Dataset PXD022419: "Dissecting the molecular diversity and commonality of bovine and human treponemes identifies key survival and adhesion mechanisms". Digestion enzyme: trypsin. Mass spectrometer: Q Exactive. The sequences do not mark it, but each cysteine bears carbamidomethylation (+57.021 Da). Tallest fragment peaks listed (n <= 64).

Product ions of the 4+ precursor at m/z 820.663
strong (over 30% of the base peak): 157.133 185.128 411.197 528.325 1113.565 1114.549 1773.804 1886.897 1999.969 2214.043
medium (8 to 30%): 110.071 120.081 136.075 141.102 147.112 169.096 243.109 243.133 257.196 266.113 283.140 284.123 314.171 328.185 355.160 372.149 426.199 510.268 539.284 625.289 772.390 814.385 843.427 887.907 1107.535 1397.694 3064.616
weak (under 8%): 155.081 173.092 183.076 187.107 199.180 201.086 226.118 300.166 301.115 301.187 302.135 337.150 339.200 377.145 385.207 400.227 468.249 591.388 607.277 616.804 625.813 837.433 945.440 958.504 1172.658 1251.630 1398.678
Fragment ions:
* 110.071 = immonium H
* 120.081 = immonium F
* 141.102 = AP-CO internal
* 147.112 = y1+
* 155.081 = PG internal
* 157.133 = a2+
* 169.096 = AP internal
* 173.092 = AT internal
* 183.076 = EA-H2O internal
* 185.128 = b2+
* 187.107 = y2-NH3+
* 201.086 = EA internal
* 243.109 = NQ internal
* 243.133 = IE internal
* 283.140 = PAN internal
* 284.123 = EAT-H2O internal
* 301.187 = y3+
* 302.135 = EAT internal
* 314.171 = b3+
* 328.185 = DVL internal
* 377.145 = FND internal
* 385.207 = b4+
* 411.197 = PANQ internal
* 468.249 = b5-H2O+
* 510.268 = PANQV internal
* 528.325 = y5+
* 539.284 = b6-H2O+
* 616.804 = y12-H2O++
* 625.289 = PANQVD internal
* 625.813 = y12++
* 772.390 = y7+
* 843.427 = y8+
* 1107.535 = y20++
* 1113.565 = y11+
* 1397.694 = y13+
* 1773.804 = y16+
* 1886.897 = y17+
* 1999.969 = y18+
Call: AIEATAPANQVDVLLFNDFHGNVAEDARPGK
Estimated confidence: 0.99
Modifications: none | Molecular formula: C144H223N41O47 | Share of listed intensity explained: 76% | Backbone bonds with an ion: 15 of 30 | Source protein: 5'-Nucleotidase C-terminal domain-containing protein (HMPREF9195_01411, A0AA87NRB0) | Location: 40-70 | Peptide ends: one end was not made by the enzyme | Residues the ladder does not order: A1-I2, T5-V11, D12-V13, F16-D18, G21-V23, E25-D26, A27-R28, P29-G30